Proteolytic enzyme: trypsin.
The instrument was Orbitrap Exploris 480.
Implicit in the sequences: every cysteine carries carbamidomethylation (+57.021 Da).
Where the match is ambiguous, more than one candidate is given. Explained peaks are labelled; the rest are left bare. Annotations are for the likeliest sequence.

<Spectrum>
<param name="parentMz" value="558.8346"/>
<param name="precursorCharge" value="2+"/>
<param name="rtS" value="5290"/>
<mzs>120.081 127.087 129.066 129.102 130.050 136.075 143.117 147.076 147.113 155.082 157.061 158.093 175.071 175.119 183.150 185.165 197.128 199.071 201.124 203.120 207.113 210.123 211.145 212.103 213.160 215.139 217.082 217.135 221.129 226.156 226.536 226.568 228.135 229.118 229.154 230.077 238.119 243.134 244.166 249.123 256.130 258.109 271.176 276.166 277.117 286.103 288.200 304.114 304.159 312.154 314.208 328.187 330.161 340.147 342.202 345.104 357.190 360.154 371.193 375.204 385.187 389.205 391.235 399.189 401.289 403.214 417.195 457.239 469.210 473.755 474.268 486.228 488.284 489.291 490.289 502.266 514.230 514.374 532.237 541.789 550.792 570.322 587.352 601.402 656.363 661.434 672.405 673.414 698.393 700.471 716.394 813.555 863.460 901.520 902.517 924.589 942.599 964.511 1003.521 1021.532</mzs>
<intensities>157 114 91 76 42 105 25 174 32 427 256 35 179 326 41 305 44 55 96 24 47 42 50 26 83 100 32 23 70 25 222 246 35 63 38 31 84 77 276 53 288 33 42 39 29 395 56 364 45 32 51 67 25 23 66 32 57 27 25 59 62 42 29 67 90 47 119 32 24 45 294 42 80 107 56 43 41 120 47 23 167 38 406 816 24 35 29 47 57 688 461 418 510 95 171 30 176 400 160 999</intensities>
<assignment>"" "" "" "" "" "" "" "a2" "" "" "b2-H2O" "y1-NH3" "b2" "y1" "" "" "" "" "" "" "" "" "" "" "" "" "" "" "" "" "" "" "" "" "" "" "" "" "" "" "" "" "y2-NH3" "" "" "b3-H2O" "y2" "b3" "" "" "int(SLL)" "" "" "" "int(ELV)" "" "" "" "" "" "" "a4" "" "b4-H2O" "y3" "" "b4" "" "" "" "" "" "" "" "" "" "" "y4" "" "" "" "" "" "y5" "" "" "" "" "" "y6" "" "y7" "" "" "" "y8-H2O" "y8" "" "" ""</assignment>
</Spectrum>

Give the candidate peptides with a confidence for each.
SSELVSLLLR
Conf.: very high, 99%

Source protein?
Methionine synthase (CBS1_02335, A0AAE5X9Y9), residues 579 to 588.

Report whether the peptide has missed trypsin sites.
There are none.

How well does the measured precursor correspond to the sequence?
The mass error is -0.3 ppm, as the calculated m/z is 558.8348.

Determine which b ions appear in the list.
b2, b3 and b4.